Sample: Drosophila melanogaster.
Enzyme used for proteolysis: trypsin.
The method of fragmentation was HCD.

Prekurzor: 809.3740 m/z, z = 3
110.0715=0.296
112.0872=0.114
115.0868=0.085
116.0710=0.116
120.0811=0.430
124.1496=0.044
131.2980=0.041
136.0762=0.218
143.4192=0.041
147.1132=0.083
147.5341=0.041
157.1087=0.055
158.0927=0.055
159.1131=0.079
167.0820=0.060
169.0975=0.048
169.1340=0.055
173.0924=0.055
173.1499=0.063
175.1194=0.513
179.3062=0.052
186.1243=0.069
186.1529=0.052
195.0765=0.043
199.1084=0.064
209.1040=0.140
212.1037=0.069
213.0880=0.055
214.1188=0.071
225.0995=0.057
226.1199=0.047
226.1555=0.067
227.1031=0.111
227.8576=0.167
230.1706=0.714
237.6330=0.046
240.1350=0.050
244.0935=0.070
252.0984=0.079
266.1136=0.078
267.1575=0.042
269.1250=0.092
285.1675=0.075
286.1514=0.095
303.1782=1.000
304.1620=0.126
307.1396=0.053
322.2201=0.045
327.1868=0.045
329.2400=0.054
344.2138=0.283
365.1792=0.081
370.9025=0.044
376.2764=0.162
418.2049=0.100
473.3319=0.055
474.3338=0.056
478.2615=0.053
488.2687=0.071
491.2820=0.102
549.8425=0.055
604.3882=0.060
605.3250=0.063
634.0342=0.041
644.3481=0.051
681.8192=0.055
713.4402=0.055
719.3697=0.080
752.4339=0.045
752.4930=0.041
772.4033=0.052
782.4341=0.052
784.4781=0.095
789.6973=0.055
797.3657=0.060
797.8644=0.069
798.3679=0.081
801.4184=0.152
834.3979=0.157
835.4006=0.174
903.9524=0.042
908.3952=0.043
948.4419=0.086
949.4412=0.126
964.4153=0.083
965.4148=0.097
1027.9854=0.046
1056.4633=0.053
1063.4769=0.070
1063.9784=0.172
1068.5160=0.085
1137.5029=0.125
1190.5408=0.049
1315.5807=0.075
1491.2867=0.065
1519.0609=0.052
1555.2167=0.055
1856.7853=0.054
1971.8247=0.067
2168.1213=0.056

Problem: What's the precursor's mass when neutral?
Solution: Neutral mass: 2425.100 Da; formula: (m/z − 1.00728) × 3.

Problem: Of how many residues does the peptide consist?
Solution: 18 residues long.

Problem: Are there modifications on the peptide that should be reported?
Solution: Yes. Present: a TMT 6/10/11-plex tag on the N-terminus.

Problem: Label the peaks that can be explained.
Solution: y1 = 175.1194 | y2 = 303.1782 | y3 = 418.2049 | y8 = 964.4153 | b1 = 344.2138 | b2 = 491.2820 | b3 = 605.3250 | b4 = 719.3697 | b5 = 834.3979 | b6 = 948.4419 | y1-H2O = 157.1087 | y1-NH3 = 158.0927 | y2-H2O = 285.1675 | y2-NH3 = 286.1514 | internal GPN = 269.1250 | imm(R-NH3) = 112.0872 | imm(F) = 120.0811 | imm(Y) = 136.0762 | cleaved tag = 230.1706 | y8 M+1 = 965.4148

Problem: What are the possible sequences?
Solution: [TMT6plex]-NFNNDNFPNRGPNYDDQR (confident, 99%)